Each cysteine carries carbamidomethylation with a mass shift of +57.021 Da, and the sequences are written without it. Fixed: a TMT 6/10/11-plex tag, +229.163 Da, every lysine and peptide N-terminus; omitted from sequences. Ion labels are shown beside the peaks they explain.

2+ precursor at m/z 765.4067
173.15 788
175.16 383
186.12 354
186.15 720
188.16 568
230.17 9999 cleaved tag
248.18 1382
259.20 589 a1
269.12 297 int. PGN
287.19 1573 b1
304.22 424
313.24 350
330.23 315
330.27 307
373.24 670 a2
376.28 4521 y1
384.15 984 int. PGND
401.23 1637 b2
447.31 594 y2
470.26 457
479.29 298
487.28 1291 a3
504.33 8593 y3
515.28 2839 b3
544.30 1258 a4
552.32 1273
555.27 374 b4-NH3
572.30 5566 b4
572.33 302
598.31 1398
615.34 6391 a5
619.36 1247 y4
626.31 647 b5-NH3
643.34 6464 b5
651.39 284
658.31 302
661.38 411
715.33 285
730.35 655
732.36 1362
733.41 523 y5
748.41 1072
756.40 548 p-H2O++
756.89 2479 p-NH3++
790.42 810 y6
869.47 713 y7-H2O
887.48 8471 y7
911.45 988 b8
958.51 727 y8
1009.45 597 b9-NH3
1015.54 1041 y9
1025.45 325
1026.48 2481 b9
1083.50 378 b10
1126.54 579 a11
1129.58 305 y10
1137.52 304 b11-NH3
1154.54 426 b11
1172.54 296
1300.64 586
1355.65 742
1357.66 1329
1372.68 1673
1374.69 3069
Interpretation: GNNGAPGNDGAK - very strong, 99%
Modifications: only the fixed ones | Chemical formula: C57[13C]8H106N18[15N]2O22 | Precursor mass error: -0.7 ppm | Matched intensity: 78% | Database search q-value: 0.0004 | From protein: Collagen alpha-1(I) chain (Col1a1, P11087) | Residues: 687-698 | Taxon: Mus musculus | Order not shown by the fragments: none

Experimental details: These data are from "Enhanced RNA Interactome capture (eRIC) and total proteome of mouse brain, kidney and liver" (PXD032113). The sample derives from Mus musculus. Sample details: strain: C57BL/6J; genotype: wild type. The peptides result from digestion with trypsin. Spectra were acquired on Orbitrap Fusion Lumos.